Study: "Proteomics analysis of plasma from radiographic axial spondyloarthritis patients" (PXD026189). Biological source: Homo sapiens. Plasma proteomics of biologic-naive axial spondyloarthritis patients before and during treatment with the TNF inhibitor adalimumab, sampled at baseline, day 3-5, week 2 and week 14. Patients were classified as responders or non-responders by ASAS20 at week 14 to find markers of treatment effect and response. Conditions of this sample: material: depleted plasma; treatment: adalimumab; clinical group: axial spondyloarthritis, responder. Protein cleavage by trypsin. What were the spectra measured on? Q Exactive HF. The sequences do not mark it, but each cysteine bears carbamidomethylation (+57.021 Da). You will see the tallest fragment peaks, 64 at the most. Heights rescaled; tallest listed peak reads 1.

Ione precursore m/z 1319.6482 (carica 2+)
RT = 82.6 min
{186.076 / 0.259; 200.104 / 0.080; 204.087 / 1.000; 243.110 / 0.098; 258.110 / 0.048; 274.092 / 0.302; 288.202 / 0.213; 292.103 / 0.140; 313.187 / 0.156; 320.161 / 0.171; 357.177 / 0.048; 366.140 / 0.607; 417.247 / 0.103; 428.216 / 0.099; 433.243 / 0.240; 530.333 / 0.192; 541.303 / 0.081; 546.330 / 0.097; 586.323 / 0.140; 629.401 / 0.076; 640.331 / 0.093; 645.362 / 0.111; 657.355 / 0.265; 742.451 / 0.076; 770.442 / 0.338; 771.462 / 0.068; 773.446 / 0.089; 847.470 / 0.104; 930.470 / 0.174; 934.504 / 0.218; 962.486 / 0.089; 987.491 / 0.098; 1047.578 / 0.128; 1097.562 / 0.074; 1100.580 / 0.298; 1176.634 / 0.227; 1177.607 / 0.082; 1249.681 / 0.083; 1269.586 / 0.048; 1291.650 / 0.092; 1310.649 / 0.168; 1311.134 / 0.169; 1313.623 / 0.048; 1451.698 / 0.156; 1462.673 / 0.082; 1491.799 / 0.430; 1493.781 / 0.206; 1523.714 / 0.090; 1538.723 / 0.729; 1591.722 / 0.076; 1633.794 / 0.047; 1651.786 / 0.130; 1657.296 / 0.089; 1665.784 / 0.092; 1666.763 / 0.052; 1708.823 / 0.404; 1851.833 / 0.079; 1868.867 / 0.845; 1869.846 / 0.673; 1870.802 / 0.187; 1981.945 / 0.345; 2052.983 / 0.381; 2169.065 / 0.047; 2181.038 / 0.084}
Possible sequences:
1) TKDLQAICGISCDELSSMVLELR (0.99)
Formula: C109H188N30O39S3; Error: +0.2 ppm; Intensity explained: 55%; From protein: Thrombospondin-1 (THBS1, P07996); Protein's organism: Homo sapiens; Precursor neutral mass: 2637.282 Da; Order taken from the database: T1-L4, S17-M18, L22-R23
Marked peaks: 200.104 -> int. QA | 288.202 -> y2 | 313.187 -> int. LQA | 357.177 -> int. DLQ | 417.247 -> y3 | 428.216 -> int. DLQA | 530.333 -> y4 | 586.323 -> b5 | 629.401 -> y5 | 640.331 -> b6-NH3 | 657.355 -> b6 | 742.451 -> a7 | 770.442 -> b7 | 847.470 -> y7 | 930.470 -> b8 | 934.504 -> y8 | 987.491 -> b9 | 1047.578 -> y9 | 1100.580 -> b10 | 1176.634 -> y10 | 1291.650 -> y11 | 1310.649 -> p-H2O++ | 1311.134 -> p-NH3++ | 1451.698 -> y12 | 1462.673 -> b13 | 1538.723 -> y13 | 1591.722 -> b14 | 1633.794 -> y14-H2O | 1651.786 -> y14 | 1708.823 -> y15 | 1851.833 -> y16-NH3 | 1868.867 -> y16 | 1981.945 -> y17 | 2052.983 -> y18 | 2181.038 -> y19